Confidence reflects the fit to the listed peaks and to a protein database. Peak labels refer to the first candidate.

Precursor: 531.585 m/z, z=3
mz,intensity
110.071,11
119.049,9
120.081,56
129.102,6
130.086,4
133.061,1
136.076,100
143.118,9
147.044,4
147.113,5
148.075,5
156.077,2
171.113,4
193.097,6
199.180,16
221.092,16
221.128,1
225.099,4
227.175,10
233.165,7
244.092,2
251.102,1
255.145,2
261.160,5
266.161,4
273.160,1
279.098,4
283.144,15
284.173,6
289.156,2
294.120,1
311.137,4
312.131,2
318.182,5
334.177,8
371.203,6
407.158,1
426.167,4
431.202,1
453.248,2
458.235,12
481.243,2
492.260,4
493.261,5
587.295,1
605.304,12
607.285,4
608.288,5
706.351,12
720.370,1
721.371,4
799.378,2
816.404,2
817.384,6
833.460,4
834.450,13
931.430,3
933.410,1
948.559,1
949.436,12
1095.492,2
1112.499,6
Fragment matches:
| m/z | ion |
|---|---|
| 147.113 | y1 |
| 284.173 | y2 |
| 371.203 | y3 |
| 458.235 | y4 |
| 605.304 | y5 |
| 706.351 | y6 |
| 949.436 | y8 |
| 1112.499 | y9 |
| 221.092 | b2 |
| 334.177 | b3 |
| 481.243 | b4 |
| 129.102 | y1-H2O |
| 130.086 | y1-NH3 |
| 266.161 | y2-H2O |
| 587.295 | y5-H2O |
| 816.404 | y7-H2O |
| 817.384 | y7-NH3 |
| 931.430 | y8-H2O |
| 193.097 | a2 |
| 453.248 | a4 |
| 143.118 | GL-CO internal |
| 171.113 | GL internal |
| 225.099 | SH internal |
| 233.165 | LF-CO internal |
| 244.092 | DQ internal |
| 251.102 | YD-CO internal |
| 261.160 | LF internal |
| 279.098 | YD internal |
| 283.144 | FY-CO internal |
| 294.120 | SSH-H2O internal |
| 311.137 | FY internal |
| 312.131 | SSH internal |
| 318.182 | GLF internal |
| 407.158 | YDQ internal |
| 426.167 | FYD internal |
| 110.071 | immonium H |
| 120.081 | immonium F |
| 136.076 | immonium Y |
Rank 1: YGLFYDQTFSSHK
Est. probability: 0.99
Mods: none | Formula: C75H101N17O22 | Monoisotopic mass: 1591.7307 Da | Matched intensity: 78%

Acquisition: Conditions of this sample: organism: Helicobacter pylori. The enzyme used for digestion was trypsin.